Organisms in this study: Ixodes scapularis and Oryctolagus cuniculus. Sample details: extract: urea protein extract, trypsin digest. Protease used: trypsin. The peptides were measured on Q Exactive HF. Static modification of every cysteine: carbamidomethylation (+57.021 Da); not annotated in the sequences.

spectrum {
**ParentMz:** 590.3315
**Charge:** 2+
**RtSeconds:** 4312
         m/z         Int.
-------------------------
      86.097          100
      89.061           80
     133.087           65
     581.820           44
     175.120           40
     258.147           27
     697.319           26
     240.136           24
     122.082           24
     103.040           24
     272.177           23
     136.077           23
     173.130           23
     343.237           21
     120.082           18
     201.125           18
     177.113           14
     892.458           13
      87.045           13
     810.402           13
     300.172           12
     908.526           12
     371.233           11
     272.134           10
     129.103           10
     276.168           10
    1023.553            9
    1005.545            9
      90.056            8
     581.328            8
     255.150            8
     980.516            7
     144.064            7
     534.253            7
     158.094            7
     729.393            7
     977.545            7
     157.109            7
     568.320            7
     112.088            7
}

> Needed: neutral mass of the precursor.
By the relation M = (m/z − 1.00728) × 2, M is 1178.648 Da.

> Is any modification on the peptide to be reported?
Modifications to report: none.

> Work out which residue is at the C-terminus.
Arginine, written R.

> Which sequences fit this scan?
RDVTIGSYLR (0.99)

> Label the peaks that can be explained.
175.120 is y1, 908.526 is y8, 1023.553 is y9, 272.134 is b2, 729.393 is b7, 892.458 is b8, 1005.545 is b9, 157.109 is y1-H2O, 158.094 is y1-NH3, 977.545 is a9, 581.328 is precursor-H2O(2+), 581.820 is precursor-NH3(2+), 86.097 is L/I immonium, 112.088 is R-NH3 immonium, 136.077 is Y immonium
Likely interfering peptide: ISGLIYEETR (2+), giving 201.125 is b2, 258.147 is b3, 276.168 is y2, 371.233 is b4, 534.253 is y4, 697.319 is y5, 810.402 is y6, 980.516 is y8